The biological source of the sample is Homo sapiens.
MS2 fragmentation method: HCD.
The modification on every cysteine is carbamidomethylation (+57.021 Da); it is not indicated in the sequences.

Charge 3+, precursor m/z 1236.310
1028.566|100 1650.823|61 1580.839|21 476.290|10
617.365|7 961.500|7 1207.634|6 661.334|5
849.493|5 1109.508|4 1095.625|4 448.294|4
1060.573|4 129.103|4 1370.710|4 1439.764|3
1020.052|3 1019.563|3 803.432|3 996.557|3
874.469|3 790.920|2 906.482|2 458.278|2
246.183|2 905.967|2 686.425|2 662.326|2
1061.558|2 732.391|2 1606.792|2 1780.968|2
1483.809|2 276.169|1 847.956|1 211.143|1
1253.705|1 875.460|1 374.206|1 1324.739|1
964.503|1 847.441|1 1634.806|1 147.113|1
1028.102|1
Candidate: (carb)-DDINVTQKSFNFAKKFSLPLYFVSAADGTNVVK (confident)
Chemical formula: C170H260N42O51
Monoisotopic mass: 3705.9043 Da
Share of listed intensity explained: 64%
Observed mass: 3705.908 Da
Order not fixed by the main ion series: D1-Q7, K8-K14, S17-L18, G28-V31
Fragment assignments:
m/z 129.103: y1-H2O
m/z 147.113: y1
m/z 211.143: LP internal
m/z 246.183: y2
m/z 476.290: KFSL internal
m/z 617.365: y6
m/z 732.391: y7
m/z 790.920: y15^2
m/z 803.432: y8
m/z 874.469: y9
m/z 961.500: y10
m/z 964.503: y18^2
m/z 1019.563: y19-H2O^2
m/z 1020.052: y19-NH3^2
m/z 1028.566: y19^2
m/z 1060.573: y11
m/z 1207.634: y12
m/z 1370.710: y13
m/z 1439.764: y26^2
m/z 1483.809: y14
m/z 1580.839: y15
m/z 1634.806: b14-NH3
m/z 1780.968: y17